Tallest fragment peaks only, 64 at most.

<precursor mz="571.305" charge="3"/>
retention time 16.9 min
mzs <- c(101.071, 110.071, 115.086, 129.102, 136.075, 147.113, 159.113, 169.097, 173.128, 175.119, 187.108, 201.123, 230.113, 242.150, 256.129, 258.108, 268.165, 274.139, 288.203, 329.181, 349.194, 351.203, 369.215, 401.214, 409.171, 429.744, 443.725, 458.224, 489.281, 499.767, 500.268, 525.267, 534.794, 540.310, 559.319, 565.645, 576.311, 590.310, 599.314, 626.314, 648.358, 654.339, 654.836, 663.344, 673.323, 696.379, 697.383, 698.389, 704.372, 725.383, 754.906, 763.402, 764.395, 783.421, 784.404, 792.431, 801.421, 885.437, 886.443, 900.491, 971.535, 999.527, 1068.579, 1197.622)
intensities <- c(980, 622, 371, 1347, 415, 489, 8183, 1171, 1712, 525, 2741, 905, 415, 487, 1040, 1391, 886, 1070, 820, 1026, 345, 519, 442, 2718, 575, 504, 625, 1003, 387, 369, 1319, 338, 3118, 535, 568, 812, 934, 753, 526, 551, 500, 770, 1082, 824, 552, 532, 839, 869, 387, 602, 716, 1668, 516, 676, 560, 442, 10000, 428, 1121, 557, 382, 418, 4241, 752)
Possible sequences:
* SVSLQEPAVPQSGREK (0.99)
Mods: none
Elemental formula: C72H122N22O26
Calculated monoisotopic mass: 1710.8901 Da
Intensity explained: 75%
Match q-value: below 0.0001
Protein's organism: Akkermansia muciniphila
Neutral mass: 1710.893 Da
What each peak is:
- imm Q, 101.071
- y1-18, 129.102
- y1, 147.113
- a2, 159.113
- b2-18, 169.097
- internal SL-28, 173.128
- b2, 187.108
- internal SL, 201.123
- internal QE-28, 230.113
- internal LQ, 242.150
- b3-18, 256.129
- internal QE, 258.108
- internal PAV, 268.165
- b3, 274.139
- internal SLQ, 329.181
- b4-18, 369.215
- y7^2+, 401.214
- internal SLQE, 458.224
- y4, 489.281
- y10^2+, 534.794
- y5, 576.311
- y11-18^2+, 590.310
- y11^2+, 599.314
- b6-18, 626.314
- y12-18^2+, 654.339
- y12-17^2+, 654.836
- y12^2+, 663.344
- y6, 704.372
- y14^2+, 763.402
- y7, 801.421
- y8, 900.491
- y9, 971.535
- y10, 1068.579
- y11, 1197.622

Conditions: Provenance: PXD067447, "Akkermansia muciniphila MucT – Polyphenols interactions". The analysed material came from Akkermansia muciniphila ATCC BAA-835. The peptides come from proteins digested with trypsin. Note that the data were acquired on Orbitrap Exploris 480 with HCD fragmentation.